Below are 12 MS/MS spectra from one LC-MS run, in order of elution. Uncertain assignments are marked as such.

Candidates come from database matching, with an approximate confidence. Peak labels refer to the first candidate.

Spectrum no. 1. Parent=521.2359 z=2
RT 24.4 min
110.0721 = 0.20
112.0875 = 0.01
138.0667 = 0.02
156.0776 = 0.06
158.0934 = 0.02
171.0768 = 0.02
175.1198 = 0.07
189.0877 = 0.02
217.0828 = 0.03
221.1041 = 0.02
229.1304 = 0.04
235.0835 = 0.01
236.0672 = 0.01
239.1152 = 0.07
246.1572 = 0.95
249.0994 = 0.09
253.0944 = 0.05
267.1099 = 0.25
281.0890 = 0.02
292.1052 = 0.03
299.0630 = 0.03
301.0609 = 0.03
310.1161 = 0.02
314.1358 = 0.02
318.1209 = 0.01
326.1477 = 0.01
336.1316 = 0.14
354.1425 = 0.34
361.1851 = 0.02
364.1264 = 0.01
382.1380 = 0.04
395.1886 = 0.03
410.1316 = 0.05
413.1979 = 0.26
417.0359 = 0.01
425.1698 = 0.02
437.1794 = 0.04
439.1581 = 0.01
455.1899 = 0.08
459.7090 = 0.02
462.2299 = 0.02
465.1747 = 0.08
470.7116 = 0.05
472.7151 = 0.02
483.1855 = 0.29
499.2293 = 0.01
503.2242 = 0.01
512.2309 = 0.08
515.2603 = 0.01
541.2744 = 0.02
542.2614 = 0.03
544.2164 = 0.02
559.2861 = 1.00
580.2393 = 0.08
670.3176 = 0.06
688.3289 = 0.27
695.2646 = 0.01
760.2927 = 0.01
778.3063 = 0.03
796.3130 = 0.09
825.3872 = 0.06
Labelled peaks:
ion	m/z
y1 +R	175.1198
y2 +A	246.1572
y3 +D	361.1851
y4 +T	462.2299
y5 +P	559.2861
y6 +E	688.3289
y7 +H	825.3872
y7^2+	413.1979
y8^2+ +D	470.7116
b2 +TD	217.0828
b3 +H	354.1425
b4 +E	483.1855
b5 +P	580.2393
b7 +TD	796.3130
y1-NH3	158.0934
y2-NH3	229.1304
y5-H2O	541.2744
y5-NH3	542.2614
y6-H2O	670.3176
b3-H2O	336.1316
b4-H2O	465.1747
b7-H2O	778.3063
b8-H2O^2+	425.1698
a2	189.0877
a3	326.1477
a4	455.1899
prec-H2O^2+	512.2309
int. HE-CO	239.1152
int. HE-H2O	249.0994
int. DH	253.0944
int. HE	267.1099
int. PTD	314.1358
int. DHE-H2O	364.1264
int. DHE	382.1380
imm. H	110.0721
imm. R-NH3	112.0875
First choice: TDHEPTDAR (prob. 0.99)
Source protein: Glutamyl aminopeptidase (ENPEP, Q07075)

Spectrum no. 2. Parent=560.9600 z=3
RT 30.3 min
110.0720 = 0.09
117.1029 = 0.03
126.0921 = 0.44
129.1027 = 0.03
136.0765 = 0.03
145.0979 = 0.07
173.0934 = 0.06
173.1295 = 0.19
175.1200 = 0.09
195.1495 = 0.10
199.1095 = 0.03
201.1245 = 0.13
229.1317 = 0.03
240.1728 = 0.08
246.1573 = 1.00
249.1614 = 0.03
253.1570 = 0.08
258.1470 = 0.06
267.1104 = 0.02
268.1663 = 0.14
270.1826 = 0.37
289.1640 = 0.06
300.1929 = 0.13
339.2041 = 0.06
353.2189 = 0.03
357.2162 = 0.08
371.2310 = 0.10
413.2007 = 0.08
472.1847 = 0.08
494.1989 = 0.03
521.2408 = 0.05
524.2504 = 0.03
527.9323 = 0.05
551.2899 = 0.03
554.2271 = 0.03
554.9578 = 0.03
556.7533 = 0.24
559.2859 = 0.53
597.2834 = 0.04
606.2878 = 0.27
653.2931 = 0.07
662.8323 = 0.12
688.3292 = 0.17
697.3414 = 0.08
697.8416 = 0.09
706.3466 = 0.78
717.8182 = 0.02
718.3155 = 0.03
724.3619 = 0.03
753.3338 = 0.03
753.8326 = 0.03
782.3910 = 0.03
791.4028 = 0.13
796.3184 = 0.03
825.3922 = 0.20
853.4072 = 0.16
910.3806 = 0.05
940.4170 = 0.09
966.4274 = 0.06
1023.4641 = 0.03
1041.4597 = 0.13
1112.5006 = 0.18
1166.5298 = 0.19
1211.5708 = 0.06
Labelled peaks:
ion	m/z
y1 +R	175.1200
y2 +A	246.1573
y5 +PTD	559.2859
y6 +E	688.3292
y7 +H	825.3922
y7^2+	413.2007
y8 +D	940.4170
y9 +T	1041.4597
y9^2+	521.2408
y10 +A	1112.5006
y10^2+	556.7533
y11 +V	1211.5708
y11^2+	606.2878
y12^2+ +I	662.8323
y13^2+ +S	706.3466
y14^2+ +K[Acetyl]	791.4028
y14^3+	527.9323
b2 +VK[Acetyl]	270.1826
b3 +S	357.2162
b7^2+	371.2310
y2-NH3	229.1317
y9-H2O	1023.4641
y11-H2O^2+	597.2834
y13-H2O^2+	697.3414
y13-NH3^2+	697.8416
y14-H2O^2+	782.3910
b2-NH3	253.1570
b3-H2O	339.2041
prec-H2O^3+	554.9578
int. AT-CO	145.0979
int. AT	173.0934
int. SI-CO	173.1295
int. PT	199.1095
int. SI	201.1245
int. K[Acetyl]S	258.1470
int. HE	267.1104
int. SIV	300.1929
imm. H	110.0720
imm. K(ac)-NH3	126.0921
First choice: VK[Acetyl]SIVATDHEPTDAR (prob. 0.60) / [Acetyl]-VKSIVATDHEPTDAR (prob. 0.40)
Source protein: Glutamyl aminopeptidase (ENPEP, Q07075)

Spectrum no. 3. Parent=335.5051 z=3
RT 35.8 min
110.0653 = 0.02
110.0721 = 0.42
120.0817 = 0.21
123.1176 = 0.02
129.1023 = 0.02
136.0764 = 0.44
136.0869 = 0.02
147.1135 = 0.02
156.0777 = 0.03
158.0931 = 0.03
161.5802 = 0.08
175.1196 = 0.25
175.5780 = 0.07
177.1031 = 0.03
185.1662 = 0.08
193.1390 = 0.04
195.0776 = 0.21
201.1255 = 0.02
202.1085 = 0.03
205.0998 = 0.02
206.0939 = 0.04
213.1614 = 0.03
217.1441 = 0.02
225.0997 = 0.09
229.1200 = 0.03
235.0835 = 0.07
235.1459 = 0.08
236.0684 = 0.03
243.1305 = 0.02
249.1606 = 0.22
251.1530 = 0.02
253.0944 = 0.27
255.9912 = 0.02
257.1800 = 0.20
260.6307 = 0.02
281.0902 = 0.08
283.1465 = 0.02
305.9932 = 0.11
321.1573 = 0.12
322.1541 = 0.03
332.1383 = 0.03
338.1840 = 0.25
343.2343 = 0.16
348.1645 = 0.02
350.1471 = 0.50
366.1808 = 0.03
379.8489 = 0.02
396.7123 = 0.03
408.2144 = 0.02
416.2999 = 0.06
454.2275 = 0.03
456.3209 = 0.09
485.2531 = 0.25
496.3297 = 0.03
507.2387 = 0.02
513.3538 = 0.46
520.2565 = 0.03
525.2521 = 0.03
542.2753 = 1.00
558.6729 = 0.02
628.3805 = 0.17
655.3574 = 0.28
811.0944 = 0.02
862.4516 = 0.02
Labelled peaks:
ion	m/z
y1 +R	175.1196
y2 +Y	338.1840
y3 +F	485.2531
y3^2+	243.1305
y4 +G	542.2753
y5 +I	655.3574
y6^2+ +H	396.7123
y7^2+ +D	454.2275
b3 +PDH	350.1471
b3^2+	175.5780
b5 +IG	520.2565
b5^2+	260.6307
y1-NH3	158.0931
y2-NH3	321.1573
y4-NH3	525.2521
b2-H2O	195.0776
b3-H2O	332.1383
a3	322.1541
int. GF-CO	177.1031
int. GF	205.0998
int. DH-CO	225.0997
int. HI	251.1530
int. DH	253.0944
int. DHI	366.1808
imm. H	110.0721
imm. F	120.0817
imm. Y	136.0764
First choice: PDHIGFYR (prob. 0.99)
Source protein: Glutamyl aminopeptidase (ENPEP, Q07075)

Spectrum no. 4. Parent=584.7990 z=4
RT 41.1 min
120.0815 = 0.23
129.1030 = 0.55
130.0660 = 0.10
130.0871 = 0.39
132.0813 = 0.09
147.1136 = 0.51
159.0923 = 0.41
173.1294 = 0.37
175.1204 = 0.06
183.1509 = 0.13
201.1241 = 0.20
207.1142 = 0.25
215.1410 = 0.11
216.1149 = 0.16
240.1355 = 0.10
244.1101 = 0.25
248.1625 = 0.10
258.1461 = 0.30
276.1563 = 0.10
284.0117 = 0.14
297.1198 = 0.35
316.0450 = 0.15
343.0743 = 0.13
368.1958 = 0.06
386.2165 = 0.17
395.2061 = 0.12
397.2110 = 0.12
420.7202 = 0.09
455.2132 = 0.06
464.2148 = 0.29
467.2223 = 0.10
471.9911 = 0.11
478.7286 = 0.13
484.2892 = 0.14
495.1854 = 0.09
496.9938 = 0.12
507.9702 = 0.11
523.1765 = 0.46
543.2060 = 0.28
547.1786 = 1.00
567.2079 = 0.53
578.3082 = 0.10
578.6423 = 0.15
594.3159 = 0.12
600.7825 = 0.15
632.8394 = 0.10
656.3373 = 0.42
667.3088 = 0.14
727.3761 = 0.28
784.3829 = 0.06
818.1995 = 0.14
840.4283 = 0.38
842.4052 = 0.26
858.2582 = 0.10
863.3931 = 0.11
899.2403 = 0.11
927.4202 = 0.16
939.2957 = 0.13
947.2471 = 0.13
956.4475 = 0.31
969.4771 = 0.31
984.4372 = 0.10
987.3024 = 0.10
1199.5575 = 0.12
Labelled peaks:
ion	m/z
y1 +K	147.1136
y2 +T	248.1625
y4 +HV	484.2892
y6 +GD	656.3373
y7 +A	727.3761
y8 +D	842.4052
y9 +N	956.4475
y9^2+	478.7286
y11 +GW	1199.5575
y13^3+ +SL	467.2223
y1-H2O	129.1030
y1-NH3	130.0871
b3-NH3	297.1198
b4-H2O	395.2061
int. SLG-H2O	240.1355
int. SLG	258.1461
int. PIAD	397.2110
imm. W	159.0923
First choice: QGQVKPIADSLGWNDAGDHVTK (prob. 0.90)
Source protein: Glutamyl aminopeptidase (ENPEP, Q07075)

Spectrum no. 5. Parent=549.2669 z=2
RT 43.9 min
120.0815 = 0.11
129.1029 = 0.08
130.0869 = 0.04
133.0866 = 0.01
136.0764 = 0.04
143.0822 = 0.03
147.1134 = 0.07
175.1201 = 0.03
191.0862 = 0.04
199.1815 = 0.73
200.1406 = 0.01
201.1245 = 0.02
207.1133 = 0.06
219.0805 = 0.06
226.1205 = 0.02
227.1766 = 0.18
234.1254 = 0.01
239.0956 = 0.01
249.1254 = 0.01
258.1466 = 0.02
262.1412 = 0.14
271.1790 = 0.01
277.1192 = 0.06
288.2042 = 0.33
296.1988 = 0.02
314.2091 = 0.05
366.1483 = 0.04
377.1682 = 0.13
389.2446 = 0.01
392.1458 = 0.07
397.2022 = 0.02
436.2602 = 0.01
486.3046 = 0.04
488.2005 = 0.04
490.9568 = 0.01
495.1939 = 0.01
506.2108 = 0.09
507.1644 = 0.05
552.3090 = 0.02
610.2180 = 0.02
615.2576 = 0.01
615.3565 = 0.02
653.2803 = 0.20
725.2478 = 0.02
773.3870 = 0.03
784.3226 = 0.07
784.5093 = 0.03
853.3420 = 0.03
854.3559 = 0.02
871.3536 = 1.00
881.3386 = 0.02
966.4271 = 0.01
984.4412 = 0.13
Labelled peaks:
ion	m/z
y1 +K	147.1134
y2 +D	262.1412
y3 +D	377.1682
y4 +E	506.2108
y5 +F	653.2803
y6 +M	784.3226
y7 +S	871.3536
y8 +I	984.4412
b2 +II	227.1766
b3 +S	314.2091
y1-H2O	129.1029
y1-NH3	130.0869
y4-H2O	488.2005
y7-H2O	853.3420
y8-H2O	966.4271
b3-H2O	296.1988
a2	199.1815
int. SM-CO	191.0862
int. IS	201.1245
int. SM	219.0805
int. FE-CO	249.1254
int. FE	277.1192
int. SMF	366.1483
int. FED	392.1458
int. SMFE	495.1939
imm. F	120.0815
First choice: IISMFEDDK (prob. 0.99)
Source protein: Glutamyl aminopeptidase (ENPEP, Q07075)

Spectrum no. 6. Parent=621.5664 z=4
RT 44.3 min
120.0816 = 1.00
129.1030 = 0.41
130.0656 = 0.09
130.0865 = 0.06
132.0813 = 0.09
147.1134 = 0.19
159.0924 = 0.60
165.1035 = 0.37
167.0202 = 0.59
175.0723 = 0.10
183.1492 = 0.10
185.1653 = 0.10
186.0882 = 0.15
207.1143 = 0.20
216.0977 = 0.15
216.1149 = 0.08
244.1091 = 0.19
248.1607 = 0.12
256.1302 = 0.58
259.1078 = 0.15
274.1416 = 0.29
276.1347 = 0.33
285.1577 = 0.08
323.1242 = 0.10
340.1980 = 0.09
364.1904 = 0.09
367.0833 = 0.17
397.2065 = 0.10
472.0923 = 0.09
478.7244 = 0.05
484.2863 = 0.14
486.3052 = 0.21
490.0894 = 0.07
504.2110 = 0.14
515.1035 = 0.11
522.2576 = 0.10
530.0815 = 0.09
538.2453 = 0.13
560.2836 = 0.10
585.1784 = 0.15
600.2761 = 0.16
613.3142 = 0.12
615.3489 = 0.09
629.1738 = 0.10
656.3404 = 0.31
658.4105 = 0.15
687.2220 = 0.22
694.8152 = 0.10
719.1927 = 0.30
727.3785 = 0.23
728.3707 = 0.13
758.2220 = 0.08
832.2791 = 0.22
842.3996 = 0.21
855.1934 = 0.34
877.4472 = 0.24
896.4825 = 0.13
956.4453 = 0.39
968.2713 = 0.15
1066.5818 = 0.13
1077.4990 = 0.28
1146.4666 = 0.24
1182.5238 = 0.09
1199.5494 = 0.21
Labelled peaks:
ion	m/z
y1 +K	147.1134
y2 +T	248.1607
y4 +HV	484.2863
y6 +GD	656.3404
y7 +A	727.3785
y7^2+	364.1904
y8 +D	842.3996
y9 +N	956.4453
y9^2+	478.7244
y11 +GW	1199.5494
y11^2+	600.2761
b2 +FQ	276.1347
b5 +GQV	560.2836
y1-H2O	129.1030
y1-NH3	130.0865
y11-NH3	1182.5238
b2-NH3	259.1078
b10-H2O	1066.5818
int. GQV	285.1577
int. PIAD	397.2065
imm. F	120.0816
imm. W	159.0924
First choice: FQGQVKPIADSLGWNDAGDHVTK (prob. 0.90)
Source protein: Glutamyl aminopeptidase (ENPEP, Q07075)

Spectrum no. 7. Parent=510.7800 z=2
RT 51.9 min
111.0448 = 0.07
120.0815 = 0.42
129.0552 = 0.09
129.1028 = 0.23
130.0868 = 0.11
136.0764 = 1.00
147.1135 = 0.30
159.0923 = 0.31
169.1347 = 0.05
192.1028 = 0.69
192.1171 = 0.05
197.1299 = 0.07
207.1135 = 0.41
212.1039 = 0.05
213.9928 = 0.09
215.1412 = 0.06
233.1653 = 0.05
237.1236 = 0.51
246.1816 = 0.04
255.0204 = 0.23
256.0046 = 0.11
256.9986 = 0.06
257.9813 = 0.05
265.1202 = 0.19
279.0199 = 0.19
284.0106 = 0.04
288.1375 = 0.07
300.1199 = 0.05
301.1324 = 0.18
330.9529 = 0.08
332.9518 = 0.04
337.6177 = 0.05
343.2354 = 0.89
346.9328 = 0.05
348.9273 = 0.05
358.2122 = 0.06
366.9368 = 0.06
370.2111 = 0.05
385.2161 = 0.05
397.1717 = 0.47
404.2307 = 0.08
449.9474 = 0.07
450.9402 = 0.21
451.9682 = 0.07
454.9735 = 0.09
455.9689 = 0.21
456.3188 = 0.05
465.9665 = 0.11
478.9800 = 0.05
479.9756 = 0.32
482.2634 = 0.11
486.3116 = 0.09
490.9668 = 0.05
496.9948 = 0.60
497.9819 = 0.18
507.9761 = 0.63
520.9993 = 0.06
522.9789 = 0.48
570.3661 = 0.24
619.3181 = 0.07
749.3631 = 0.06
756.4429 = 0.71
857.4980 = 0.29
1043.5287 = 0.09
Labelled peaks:
ion	m/z
y1 +K	147.1135
y2 +V	246.1816
y3 +P	343.2354
y4 +I	456.3188
y5 +N	570.3661
y6 +W	756.4429
y7 +T	857.4980
b2 +YT	265.1202
y1-H2O	129.1028
y1-NH3	130.0868
y6-NH3^2+	370.2111
a2	237.1236
imm. Y	136.0764
imm. W	159.0923
First choice: YTWNIPVK (prob. 0.99)
Source protein: Glutamyl aminopeptidase (ENPEP, Q07075)

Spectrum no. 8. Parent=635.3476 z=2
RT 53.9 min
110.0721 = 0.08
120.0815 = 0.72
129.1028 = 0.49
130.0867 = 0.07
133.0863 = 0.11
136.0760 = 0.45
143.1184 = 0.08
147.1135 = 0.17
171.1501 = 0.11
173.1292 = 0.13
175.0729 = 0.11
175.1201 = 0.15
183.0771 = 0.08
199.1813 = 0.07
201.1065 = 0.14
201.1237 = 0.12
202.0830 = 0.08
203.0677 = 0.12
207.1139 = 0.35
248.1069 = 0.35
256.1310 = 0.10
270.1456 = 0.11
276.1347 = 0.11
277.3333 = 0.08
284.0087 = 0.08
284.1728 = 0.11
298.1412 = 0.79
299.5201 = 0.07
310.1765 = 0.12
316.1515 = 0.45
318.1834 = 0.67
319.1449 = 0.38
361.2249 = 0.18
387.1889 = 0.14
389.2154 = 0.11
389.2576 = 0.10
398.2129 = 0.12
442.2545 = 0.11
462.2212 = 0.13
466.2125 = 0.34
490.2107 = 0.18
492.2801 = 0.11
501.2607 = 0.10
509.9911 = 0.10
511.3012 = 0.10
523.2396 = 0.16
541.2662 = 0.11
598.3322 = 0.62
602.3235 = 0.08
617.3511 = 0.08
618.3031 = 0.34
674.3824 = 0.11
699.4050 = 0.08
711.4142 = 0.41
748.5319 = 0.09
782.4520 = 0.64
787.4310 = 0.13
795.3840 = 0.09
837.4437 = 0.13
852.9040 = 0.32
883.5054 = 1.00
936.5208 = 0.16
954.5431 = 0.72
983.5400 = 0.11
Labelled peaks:
ion	m/z
y1 +K	147.1135
y2 +H	284.1728
y3 +N	398.2129
y4 +L	511.3012
y5 +S	598.3322
y6 +L	711.4142
y7 +A	782.4520
y8 +T	883.5054
y8^2+	442.2545
y9 +A	954.5431
b2 +DS	203.0677
b3 +I	316.1515
b4 +A	387.1889
y1-H2O	129.1028
y1-NH3	130.0867
y9-H2O	936.5208
b3-H2O	298.1412
b6-H2O	541.2662
a2	175.0729
int. SI-CO	173.1292
int. SI	201.1237
imm. H	110.0721
First choice: DSIATALSLNHK (prob. 0.99)
Source protein: Glutamyl aminopeptidase (ENPEP, Q07075)

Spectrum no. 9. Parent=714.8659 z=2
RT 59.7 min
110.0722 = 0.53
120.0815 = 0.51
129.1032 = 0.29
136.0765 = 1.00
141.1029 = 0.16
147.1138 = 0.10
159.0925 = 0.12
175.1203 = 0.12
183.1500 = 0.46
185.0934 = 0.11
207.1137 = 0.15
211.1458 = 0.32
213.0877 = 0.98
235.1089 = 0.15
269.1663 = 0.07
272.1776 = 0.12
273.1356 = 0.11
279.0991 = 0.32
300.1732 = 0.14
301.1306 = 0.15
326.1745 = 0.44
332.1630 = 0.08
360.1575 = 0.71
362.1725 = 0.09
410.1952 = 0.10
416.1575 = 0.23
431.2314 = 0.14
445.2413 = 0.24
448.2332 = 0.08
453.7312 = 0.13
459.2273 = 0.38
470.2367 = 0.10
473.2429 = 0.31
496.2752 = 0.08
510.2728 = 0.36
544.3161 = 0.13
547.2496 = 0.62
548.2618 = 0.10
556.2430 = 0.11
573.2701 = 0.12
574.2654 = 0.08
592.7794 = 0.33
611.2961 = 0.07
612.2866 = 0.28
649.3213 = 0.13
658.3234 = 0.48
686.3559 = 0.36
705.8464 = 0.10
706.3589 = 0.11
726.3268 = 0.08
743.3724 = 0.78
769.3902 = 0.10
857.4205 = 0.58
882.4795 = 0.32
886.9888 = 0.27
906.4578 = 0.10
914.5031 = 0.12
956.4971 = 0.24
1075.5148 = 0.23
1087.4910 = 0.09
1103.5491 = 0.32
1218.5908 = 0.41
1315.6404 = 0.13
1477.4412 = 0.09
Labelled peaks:
ion	m/z
y3 +YDL	410.1952
y4 +H	547.2496
y6 +PV	743.3724
y7 +N	857.4205
y8 +V	956.4971
y10 +DF	1218.5908
y11 +P	1315.6404
y11^2+	658.3234
b2 +LP	211.1458
b3 +D	326.1745
b4 +F	473.2429
b6 +VN	686.3559
b8 +PV	882.4795
b9^2+ +H	510.2728
b11^2+ +YD	649.3213
y8-NH3^2+	470.2367
a2	183.1500
prec-NH3^2+	706.3589
int. PD-CO	185.0934
int. PD	213.0877
int. HY-CO	273.1356
int. YD	279.0991
int. HY	301.1306
int. PDF	360.1575
int. DFV	362.1725
int. HYD	416.1575
int. NPVH	448.2332
int. PDFV	459.2273
int. PDFVN	573.2701
int. PVHYD	612.2866
imm. H	110.0722
imm. F	120.0815
imm. Y	136.0765
First choice: LPDFVNPVHYDL (prob. 0.99)
Source protein: Glutamyl aminopeptidase (ENPEP, Q07075)

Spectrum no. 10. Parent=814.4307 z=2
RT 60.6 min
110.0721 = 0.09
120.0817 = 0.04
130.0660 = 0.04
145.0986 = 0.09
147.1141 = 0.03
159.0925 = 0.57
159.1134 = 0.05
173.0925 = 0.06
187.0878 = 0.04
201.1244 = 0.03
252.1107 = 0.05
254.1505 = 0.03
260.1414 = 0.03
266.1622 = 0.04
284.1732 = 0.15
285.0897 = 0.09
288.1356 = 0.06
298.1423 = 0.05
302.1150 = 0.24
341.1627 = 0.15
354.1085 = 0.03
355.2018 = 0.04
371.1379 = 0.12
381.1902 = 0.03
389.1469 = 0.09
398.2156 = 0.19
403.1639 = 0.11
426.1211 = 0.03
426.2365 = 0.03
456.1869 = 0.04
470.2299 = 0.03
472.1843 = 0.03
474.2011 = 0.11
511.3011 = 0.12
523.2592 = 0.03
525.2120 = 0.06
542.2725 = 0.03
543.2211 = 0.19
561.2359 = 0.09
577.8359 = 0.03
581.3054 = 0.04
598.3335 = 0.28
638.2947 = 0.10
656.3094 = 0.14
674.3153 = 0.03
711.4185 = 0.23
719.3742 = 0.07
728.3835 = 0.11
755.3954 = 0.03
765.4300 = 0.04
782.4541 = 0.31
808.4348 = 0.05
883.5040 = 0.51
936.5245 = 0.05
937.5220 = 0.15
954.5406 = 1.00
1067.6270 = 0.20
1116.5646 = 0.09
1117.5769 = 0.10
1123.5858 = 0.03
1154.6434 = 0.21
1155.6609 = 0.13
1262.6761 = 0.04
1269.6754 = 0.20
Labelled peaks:
ion	m/z
y1 +K	147.1141
y2 +H	284.1732
y3 +N	398.2156
y4 +L	511.3011
y5 +S	598.3335
y6 +L	711.4185
y7 +A	782.4541
y8 +T	883.5040
y9 +A	954.5406
y10 +I	1067.6270
y11^2+ +S	577.8359
y12 +D	1269.6754
y13^2+ +W	728.3835
b2 +AT	173.0925
b4 +WD	474.2011
b5 +S	561.2359
b6 +I	674.3153
y2-H2O	266.1622
y3-NH3	381.1902
y5-NH3	581.3054
y7-NH3	765.4300
y9-H2O	936.5245
y9-NH3	937.5220
y13-H2O^2+	719.3742
b3-H2O	341.1627
b4-H2O	456.1869
b5-H2O	543.2211
b6-H2O	656.3094
a2	145.0986
int. SI	201.1244
int. NH	252.1107
int. TW-CO	260.1414
int. TW	288.1356
int. WD	302.1150
int. WDS-H2O	371.1379
int. WDS	389.1469
int. TWD	403.1639
imm. H	110.0721
imm. W	159.0925
First choice: ATWDSIATALSLNHK (prob. 0.99)
Source protein: Glutamyl aminopeptidase (ENPEP, Q07075)

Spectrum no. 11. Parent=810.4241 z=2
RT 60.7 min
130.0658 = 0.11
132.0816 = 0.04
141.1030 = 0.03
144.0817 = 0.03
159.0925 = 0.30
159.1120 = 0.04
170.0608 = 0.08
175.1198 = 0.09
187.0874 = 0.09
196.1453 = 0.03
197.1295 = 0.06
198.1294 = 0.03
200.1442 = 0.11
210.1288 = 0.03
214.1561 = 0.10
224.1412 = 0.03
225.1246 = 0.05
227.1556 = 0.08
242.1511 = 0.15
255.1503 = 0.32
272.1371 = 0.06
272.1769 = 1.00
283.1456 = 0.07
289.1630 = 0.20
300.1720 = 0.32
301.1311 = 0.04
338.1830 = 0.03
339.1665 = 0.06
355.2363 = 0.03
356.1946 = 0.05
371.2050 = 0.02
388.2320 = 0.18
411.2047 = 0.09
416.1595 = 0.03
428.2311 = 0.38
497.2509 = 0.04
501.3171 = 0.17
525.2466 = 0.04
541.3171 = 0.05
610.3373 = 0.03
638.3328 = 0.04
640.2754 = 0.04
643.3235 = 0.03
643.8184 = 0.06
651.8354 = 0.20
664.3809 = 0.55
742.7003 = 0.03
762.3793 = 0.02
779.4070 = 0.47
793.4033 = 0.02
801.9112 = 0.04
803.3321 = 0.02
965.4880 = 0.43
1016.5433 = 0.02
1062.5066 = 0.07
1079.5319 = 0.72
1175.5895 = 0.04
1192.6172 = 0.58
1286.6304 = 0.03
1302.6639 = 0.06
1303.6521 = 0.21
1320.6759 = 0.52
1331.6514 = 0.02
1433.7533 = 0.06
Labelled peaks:
ion	m/z
y1 +R	175.1198
y2 +N	289.1630
y3 +V	388.2320
y4 +L	501.3171
y5 +Y	664.3809
y6 +D	779.4070
y7 +W	965.4880
y8 +N	1079.5319
y9 +L	1192.6172
y10 +Q	1320.6759
y11 +I	1433.7533
b2 +WI	300.1720
b3 +Q	428.2311
b4 +L	541.3171
y2-NH3	272.1371
y3-NH3	371.2050
y6-NH3	762.3793
y8-NH3	1062.5066
y9-NH3	1175.5895
y10-H2O	1302.6639
y10-NH3	1303.6521
y10-H2O^2+	651.8354
b3-NH3	411.2047
b5-NH3	638.3328
a2	272.1769
prec-NH3^2+	801.9112
int. IQ-CO	214.1561
int. IQ	242.1511
int. NW	301.1311
int. IQL	355.2363
int. QLN	356.1946
int. NWD	416.1595
imm. W	159.0925
First choice: WIQLNWDYLVNR (prob. 0.99)
Source protein: Glutamyl aminopeptidase (ENPEP, Q07075)

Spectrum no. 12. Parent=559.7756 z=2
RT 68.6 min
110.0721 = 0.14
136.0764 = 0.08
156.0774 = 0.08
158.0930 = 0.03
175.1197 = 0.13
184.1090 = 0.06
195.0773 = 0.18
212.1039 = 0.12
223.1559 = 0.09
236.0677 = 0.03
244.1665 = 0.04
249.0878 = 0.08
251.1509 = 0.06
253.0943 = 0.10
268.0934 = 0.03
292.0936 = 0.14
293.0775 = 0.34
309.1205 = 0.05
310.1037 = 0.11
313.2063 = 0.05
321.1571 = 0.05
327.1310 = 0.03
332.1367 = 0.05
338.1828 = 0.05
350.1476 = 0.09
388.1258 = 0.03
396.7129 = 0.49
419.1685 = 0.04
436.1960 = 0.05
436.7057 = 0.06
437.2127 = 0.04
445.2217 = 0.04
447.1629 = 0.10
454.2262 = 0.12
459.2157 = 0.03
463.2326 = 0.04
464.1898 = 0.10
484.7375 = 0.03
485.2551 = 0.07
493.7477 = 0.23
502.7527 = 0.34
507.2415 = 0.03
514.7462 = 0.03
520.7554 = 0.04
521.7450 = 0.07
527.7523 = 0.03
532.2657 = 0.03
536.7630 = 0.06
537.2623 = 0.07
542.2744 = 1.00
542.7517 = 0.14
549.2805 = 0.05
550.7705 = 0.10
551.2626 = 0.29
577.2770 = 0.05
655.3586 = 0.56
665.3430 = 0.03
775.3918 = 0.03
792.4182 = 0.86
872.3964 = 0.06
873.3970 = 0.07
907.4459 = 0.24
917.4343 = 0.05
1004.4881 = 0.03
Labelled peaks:
ion	m/z
y1 +R	175.1197
y2 +Y	338.1828
y3 +F	485.2551
y4 +G	542.2744
y5 +I	655.3586
y6 +H	792.4182
y6^2+	396.7129
y7 +D	907.4459
y7^2+	454.2262
y8^2+ +P	502.7527
b2 +NP	212.1039
b3 +D	327.1310
b4 +H	464.1898
b5 +I	577.2770
y1-NH3	158.0930
y2-NH3	321.1571
y6-NH3	775.3918
y7-H2O^2+	445.2217
y8-H2O^2+	493.7477
b2-NH3	195.0773
b3-H2O	309.1205
b3-NH3	310.1037
b4-NH3	447.1629
a2	184.1090
a4	436.1960
a5	549.2805
prec-H2O^2+	550.7705
prec-NH3^2+	551.2626
int. HI-CO	223.1559
int. HI	251.1509
int. DH	253.0943
int. PDH	350.1476
int. PDHI	463.2326
imm. H	110.0721
imm. Y	136.0764
First choice: NPDHIGFYR (prob. 0.99)
Source protein: Glutamyl aminopeptidase (ENPEP, Q07075)

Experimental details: This one is from Homo sapiens. Fragmentation: HCD.